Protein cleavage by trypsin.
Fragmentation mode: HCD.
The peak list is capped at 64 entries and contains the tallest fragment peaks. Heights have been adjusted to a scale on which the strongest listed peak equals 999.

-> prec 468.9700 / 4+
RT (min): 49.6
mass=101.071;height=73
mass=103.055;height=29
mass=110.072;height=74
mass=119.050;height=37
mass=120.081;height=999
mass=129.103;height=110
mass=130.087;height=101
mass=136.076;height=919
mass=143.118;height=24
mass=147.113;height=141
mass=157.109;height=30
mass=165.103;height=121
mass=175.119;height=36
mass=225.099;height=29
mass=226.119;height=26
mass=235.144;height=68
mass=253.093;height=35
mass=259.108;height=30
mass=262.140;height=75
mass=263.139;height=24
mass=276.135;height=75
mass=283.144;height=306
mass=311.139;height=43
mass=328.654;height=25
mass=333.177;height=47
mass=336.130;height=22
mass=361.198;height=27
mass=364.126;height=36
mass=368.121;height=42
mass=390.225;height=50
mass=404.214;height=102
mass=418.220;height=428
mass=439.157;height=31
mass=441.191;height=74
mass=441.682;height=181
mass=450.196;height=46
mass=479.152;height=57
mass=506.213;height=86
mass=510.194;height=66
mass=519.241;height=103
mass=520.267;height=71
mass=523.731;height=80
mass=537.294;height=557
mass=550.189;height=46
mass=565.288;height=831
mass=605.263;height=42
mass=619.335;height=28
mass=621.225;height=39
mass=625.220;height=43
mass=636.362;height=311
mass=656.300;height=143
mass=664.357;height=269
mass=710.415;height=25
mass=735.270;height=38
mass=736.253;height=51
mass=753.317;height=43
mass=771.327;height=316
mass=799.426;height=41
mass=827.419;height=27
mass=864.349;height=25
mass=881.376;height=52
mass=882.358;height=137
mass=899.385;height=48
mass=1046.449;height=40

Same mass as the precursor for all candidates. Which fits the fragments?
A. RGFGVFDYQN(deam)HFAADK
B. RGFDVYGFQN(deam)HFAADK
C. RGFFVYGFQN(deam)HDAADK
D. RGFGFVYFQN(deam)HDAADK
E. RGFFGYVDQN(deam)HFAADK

Answer: D
Matches among the b and y ions: 8 for A, 5 for B, 14 for C, 19 for D and 10 for E.

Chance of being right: 90%
Interpreted peaks: 101.071 -> Q immonium, 110.072 -> H immonium, 120.081 -> F immonium, 129.103 -> y1-H2O, 130.087 -> y1-NH3, 136.076 -> Y immonium, 147.113 -> y1, 225.099 -> int. N(deam)H-CO, 235.144 -> int. VY-CO, 253.093 -> int. N(deam)H, 262.140 -> y2, 263.139 -> int. VY, 276.135 -> int. FQ, 283.144 -> b5 2+, 311.139 -> int. YF, 328.654 -> y6 2+, 333.177 -> y3, 361.198 -> b3, 368.121 -> int. N(deam)HD, 390.225 -> a4, 404.214 -> y4, 418.220 -> b4, 439.157 -> int. N(deam)HDA, 441.191 -> y8-H2O 2+, 441.682 -> y8-NH3 2+, 450.196 -> y8 2+, 519.241 -> y5, 523.731 -> y9 2+, 537.294 -> a5, 565.288 -> b5, 605.263 -> y10 2+, 636.362 -> a6, 656.300 -> y6, 664.357 -> b6, 753.317 -> y7-H2O, 771.327 -> y7, 799.426 -> a7, 827.419 -> b7, 881.376 -> y8-H2O, 882.358 -> y8-NH3, 899.385 -> y8, 1046.449 -> y9